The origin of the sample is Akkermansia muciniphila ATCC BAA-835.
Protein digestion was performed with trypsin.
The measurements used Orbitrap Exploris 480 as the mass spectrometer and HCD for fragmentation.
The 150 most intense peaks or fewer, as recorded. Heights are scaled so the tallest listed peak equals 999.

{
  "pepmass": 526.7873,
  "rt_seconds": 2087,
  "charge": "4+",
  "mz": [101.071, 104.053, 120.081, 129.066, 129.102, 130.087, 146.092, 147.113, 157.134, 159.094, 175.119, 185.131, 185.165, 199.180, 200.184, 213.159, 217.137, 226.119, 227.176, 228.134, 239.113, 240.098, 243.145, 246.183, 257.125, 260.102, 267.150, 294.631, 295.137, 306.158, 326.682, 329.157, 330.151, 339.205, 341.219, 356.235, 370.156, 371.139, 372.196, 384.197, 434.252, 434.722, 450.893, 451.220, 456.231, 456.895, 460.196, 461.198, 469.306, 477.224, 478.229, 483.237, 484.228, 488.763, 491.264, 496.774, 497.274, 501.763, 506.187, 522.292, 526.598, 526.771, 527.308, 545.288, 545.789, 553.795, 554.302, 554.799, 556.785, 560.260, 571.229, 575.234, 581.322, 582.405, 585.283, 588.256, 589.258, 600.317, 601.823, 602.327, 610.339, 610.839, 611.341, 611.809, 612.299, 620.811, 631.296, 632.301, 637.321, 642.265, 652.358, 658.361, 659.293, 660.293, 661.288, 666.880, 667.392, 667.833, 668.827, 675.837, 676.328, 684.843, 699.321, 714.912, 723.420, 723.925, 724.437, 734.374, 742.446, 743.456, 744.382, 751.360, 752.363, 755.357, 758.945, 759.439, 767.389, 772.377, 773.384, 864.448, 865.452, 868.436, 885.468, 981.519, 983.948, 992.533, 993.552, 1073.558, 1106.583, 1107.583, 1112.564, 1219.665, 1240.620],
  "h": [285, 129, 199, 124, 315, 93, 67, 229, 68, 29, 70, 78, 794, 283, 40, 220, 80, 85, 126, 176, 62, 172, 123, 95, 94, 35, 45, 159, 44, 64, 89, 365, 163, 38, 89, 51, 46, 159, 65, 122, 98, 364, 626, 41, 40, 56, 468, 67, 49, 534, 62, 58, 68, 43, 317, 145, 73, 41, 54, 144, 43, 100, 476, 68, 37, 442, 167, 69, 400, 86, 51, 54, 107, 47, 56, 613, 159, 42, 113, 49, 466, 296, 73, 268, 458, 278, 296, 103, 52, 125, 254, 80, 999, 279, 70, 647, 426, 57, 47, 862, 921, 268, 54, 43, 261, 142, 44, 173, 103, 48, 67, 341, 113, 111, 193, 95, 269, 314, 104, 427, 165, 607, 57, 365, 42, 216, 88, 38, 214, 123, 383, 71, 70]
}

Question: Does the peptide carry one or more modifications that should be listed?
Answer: No.

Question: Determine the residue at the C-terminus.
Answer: K (lysine).

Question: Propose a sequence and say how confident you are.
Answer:
1. RGDMQALLLNKINDEFVK, 99%

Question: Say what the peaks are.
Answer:
147.113: y1
246.183: y2
522.292: y4
637.321: y5
751.360: y6
864.448: y7
992.533: y8
496.774: y8++
1106.583: y9
553.795: y9++
1219.665: y10
610.339: y10++
666.880: y11++
723.420: y12++
758.945: y13++
329.157: b3
460.196: b4
588.256: b5
294.631: b5++
659.293: b6
330.151: b6++
772.377: b7
885.468: b8
129.102: y1-H2O
130.087: y1-NH3
545.288: y9-NH3++
601.823: y10-NH3++
658.361: y11-NH3++
714.912: y12-NH3++
571.229: b5-NH3
642.265: b6-NH3
755.357: b7-NH3
868.436: b8-NH3
434.722: b8-NH3++
981.519: b9-NH3
491.264: b9-NH3++
560.260: a5
631.296: a6
744.382: a7
199.180: internal LL-CO
227.176: internal LL
228.134: internal LN
243.145: internal NK
506.187: internal NDEF
101.071: immonium Q
104.053: immonium M
120.081: immonium F
200.184: internal LL-CO isotope
461.198: b4 isotope
497.274: y8++ isotope
545.789: y9-NH3++ isotope
554.302: y9++ isotope
554.799: y9++ 2nd isotope
589.258: b5 isotope
602.327: y10-NH3++ isotope
610.839: y10++ isotope
611.341: y10++ 2nd isotope
632.301: a6 isotope
660.293: b6 isotope
723.925: y12++ isotope
752.363: y6 isotope
773.384: b7 isotope
865.452: y7 isotope
1107.583: y9 isotope
Probable co-eluting peptide: LVQQMLTDAFKMR, 3+, precursor 527.61. Ions: y1 175.119, b2 213.159, y2 306.158, b3 341.219, y3 434.252, y4 581.322, b5 600.317, y5 652.358, y6 767.389, y9 1112.564, y10 1240.620